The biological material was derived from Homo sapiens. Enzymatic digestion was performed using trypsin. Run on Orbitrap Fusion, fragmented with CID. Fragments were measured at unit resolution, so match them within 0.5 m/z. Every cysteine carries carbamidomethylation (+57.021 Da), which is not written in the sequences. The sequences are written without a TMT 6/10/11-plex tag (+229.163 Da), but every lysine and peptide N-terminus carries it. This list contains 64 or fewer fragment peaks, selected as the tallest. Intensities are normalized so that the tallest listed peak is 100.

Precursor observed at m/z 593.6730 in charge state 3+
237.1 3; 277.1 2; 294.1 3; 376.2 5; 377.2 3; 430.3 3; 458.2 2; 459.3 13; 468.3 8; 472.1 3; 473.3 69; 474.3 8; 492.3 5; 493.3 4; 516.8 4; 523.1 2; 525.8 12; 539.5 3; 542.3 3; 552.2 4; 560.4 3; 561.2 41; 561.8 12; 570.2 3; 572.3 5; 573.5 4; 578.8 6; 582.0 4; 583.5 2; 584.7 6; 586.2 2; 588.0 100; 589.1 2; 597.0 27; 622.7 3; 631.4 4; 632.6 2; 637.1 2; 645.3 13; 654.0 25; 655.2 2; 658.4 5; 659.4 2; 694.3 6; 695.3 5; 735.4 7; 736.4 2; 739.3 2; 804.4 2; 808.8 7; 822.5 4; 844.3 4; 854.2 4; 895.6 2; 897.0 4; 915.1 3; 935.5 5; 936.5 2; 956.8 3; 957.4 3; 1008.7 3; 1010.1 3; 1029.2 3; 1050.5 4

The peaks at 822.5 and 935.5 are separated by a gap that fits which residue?
The peaks are 113.0 apart, matching leucine or isoleucine (L/I) with residue mass 113.1.

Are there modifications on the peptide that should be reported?
Nope.

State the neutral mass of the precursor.
1777.997 Da = 3 × (m/z − 1.00728).

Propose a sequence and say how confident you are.
- SLGTFSLDAANPK, very strong

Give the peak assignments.
376.2 (y1) | 430.3 (b2) | 459.3 (a3 or b7-H2O^2+) | 468.3 (b7^2+) | 473.3 (y2) | 474.3 (y2 isotope) | 525.8 (b8^2+) | 561.2 (b9^2+) | 597.0 (b10^2+) | 645.3 (b11-H2O^2+ or b11-NH3^2+) | 654.0 (b11^2+) | 658.4 (y4) | 659.4 (y4 isotope) | 735.4 (b5) | 736.4 (b5 isotope) | 804.4 (b6-H2O) | 822.5 (b6) | 844.3 (y6) | 935.5 (b7) | 936.5 (b7 isotope) | 957.4 (y7) | 1050.5 (b8)

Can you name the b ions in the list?
b2, b5, b6, b7, b8, b9, b10 and b11.

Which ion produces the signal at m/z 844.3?
The m/z 844.3 peak is y6, meaning the last 6 residues (DAANPK), charge 1+.

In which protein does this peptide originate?
Laminin subunit alpha-5 (LAMA5, O15230), residues 1611 to 1623.